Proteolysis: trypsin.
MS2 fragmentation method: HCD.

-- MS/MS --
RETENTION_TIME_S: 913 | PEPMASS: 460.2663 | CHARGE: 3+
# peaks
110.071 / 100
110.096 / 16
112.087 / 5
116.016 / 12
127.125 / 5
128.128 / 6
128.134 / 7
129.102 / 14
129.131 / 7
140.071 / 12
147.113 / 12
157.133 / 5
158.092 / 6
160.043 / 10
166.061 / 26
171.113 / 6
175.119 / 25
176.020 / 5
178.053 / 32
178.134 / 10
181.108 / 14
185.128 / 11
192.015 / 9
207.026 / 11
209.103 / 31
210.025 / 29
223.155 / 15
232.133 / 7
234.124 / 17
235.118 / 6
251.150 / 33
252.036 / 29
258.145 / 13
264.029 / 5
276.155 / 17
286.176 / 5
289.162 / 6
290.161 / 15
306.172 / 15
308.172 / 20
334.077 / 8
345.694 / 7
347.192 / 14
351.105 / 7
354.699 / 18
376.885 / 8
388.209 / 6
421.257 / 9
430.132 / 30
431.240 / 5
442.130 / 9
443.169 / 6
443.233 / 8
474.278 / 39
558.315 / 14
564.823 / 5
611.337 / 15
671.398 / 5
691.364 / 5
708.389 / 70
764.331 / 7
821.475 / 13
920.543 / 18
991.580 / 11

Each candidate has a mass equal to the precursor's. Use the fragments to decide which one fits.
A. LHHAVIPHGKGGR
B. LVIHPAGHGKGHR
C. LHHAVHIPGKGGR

(A)
For the b and y ions, the match counts are 15 for A, 2 for B and 10 for C.

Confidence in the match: confident, 99%
Labelled peaks: y1 at 175.119, y3 at 289.162, y5 at 474.278, y6 at 611.337, y6++ at 306.172, y7 at 708.389, y7++ at 354.699, y8 at 821.475, y9 at 920.543, y10 at 991.580, y11++ at 564.823, y11+++ at 376.885, b2 at 251.150, b3 at 388.209, b5 at 558.315, b6 at 671.398, y1-NH3 at 158.092, y7-NH3 at 691.364, a2 at 223.155, internal AV at 171.113, internal HA-CO at 181.108, internal HA at 209.103, internal PH at 235.118, internal HAV at 308.172, internal HAVI at 421.257, imm(H) at 110.071, imm(R-NH3) at 112.087